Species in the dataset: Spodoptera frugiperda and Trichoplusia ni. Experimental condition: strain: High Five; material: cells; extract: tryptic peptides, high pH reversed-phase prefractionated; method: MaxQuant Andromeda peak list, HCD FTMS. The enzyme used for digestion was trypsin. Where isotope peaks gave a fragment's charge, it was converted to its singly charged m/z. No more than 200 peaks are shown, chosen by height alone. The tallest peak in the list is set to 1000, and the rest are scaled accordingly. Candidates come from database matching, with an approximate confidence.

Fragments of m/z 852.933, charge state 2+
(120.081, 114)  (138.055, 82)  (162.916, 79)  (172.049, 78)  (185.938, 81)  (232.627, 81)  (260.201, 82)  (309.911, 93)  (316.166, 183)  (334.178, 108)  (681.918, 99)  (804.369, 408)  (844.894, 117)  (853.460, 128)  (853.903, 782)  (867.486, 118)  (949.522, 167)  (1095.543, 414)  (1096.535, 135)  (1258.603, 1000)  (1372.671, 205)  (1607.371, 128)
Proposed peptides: {"FSVLYNDSQYIVTR": 0.60}
Measured neutral mass: 1703.851 Da
Assigned peaks: 120.081 -> F immonium, 316.166 -> b3-H2O, 334.178 -> b3, 1095.543 -> y9, 1258.603 -> y10